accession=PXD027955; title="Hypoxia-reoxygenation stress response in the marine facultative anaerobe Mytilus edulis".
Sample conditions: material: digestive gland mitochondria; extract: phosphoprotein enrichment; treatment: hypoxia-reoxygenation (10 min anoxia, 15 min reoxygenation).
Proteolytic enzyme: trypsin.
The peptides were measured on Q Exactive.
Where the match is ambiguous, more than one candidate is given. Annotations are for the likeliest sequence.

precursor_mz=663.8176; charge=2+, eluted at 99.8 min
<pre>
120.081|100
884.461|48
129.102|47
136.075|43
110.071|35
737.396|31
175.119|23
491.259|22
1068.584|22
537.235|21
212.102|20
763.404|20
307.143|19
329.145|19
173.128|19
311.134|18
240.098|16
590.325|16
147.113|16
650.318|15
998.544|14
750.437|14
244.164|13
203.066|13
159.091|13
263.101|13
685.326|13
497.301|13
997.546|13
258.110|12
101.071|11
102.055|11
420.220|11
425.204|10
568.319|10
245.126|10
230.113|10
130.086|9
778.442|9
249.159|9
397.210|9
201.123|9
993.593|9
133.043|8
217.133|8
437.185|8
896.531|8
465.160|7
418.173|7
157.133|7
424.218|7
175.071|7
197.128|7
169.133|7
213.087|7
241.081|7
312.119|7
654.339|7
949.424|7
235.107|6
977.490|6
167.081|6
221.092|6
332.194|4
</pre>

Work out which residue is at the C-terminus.
The residue is lysine (K).

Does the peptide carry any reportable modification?
Yes. To report: carbamidomethylation on C10.

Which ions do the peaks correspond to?
147.113	y1+
307.143	y2+
537.235	y4+
650.318	y5+
763.404	y6+
977.490	y8+
203.066	b2+
465.160	b4+
129.102	y1-H2O+
130.086	y1-NH3+
418.173	y3-H2O+
175.071	a2+
102.055	E immonium
120.081	F immonium
133.043	C(cam) immonium

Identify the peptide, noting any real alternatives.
{"SDFDVLITEC(cam)K": "99%"}

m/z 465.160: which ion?
m/z 465.160, ion b4+, the first 4 residues (SDFD), charge 1+.